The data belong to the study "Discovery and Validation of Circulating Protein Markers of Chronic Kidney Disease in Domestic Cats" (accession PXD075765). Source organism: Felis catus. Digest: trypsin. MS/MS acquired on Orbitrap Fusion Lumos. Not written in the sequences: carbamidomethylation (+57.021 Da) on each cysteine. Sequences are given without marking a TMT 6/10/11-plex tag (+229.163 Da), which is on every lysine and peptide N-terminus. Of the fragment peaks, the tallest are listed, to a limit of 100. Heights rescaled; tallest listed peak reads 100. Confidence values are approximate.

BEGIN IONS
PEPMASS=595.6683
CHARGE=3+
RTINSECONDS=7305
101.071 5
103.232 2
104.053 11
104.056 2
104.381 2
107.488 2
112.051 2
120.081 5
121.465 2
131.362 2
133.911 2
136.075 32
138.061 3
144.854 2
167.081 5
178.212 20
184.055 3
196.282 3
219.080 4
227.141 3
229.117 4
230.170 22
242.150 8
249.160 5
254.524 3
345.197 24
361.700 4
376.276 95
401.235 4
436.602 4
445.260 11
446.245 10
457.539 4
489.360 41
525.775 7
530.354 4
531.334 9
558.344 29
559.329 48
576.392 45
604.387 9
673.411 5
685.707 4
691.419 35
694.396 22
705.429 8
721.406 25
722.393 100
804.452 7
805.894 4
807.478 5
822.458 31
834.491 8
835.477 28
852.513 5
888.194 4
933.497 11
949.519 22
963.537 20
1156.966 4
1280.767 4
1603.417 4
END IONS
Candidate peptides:
- N(+0.98)TLYLQMDSLK (prob. 0.99)
PTMs: deamidation on N1 | Molecular formula: C74[13C]8H135N15[15N]2O24S | Precursor mass error: +2.0 ppm | Explained intensity: 72% | Backbone bonds with an ion: 10 of 10 | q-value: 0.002 | Precursor neutral mass: 1783.983 Da
Assignments:
722.393 b4
376.276 y1
559.329 b3
576.392 y3
489.360 y2
691.419 y4
136.075 Y immonium
822.458 y5
835.477 b5
345.197 b1
230.170 intact tag
694.396 a4
963.537 b6
933.497 y6-NH3
104.053 M immonium
446.245 b2
531.334 a3
242.150 int(LQ)
804.452 y5-H2O
673.411 y4-H2O
101.071 Q immonium
807.478 a5